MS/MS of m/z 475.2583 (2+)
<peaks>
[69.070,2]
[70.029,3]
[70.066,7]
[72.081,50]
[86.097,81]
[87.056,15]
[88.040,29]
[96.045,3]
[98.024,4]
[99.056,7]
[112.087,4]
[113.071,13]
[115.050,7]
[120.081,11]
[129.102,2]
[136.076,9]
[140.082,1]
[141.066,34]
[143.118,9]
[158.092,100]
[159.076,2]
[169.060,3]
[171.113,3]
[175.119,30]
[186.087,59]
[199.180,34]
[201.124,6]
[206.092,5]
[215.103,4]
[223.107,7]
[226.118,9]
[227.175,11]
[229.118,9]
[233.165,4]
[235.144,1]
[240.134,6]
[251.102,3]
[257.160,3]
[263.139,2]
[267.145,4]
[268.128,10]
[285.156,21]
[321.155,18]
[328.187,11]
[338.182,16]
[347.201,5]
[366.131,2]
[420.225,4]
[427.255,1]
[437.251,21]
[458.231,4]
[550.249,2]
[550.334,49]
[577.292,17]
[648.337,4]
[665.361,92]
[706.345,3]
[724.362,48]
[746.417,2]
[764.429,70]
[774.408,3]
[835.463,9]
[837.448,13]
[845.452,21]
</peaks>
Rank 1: NAVDLVYR
Conf.: high, 99%
Modified residues: none; Molecular formula: C42H68N12O13; Calculated mass: 948.5029 Da; Error: -0.9 ppm; Measured neutral mass: 948.502 Da
Annotated peaks: 72.081 [V immonium]; 86.097 [L/I immonium]; 87.056 [a1]; 88.040 [D immonium]; 112.087 [R-NH3 immonium]; 136.076 [Y immonium]; 143.118 [internal AV-CO]; 158.092 [a2]; 169.060 [b2-NH3]; 171.113 [internal AV]; 175.119 [y1]; 186.087 [b2]; 201.124 [internal DL-CO]; 215.103 [internal VD]; 229.118 [internal DL]; 235.144 [internal VY-CO]; 257.160 [a3]; 263.139 [internal VY]; 267.145 [b3-H2O]; 268.128 [b3-NH3]; 285.156 [b3]; 321.155 [y2-NH3]; 328.187 [internal VDL]; 338.182 [y2]; 420.225 [y3-NH3]; 427.255 [internal VDLV]; 437.251 [y3]; 550.334 [y4]; 648.337 [y5-NH3]; 665.361 [y5]; 746.417 [y6-H2O]; 764.429 [y6]; 835.463 [y7]

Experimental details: Taxon: Homo sapiens. The sample: strain: SKOV3; material: exosomes from cell culture; health: epithelial ovarian cancer; method: Q Exactive LC-MS/MS. The protease here was trypsin. Spectra were acquired by HCD fragmentation.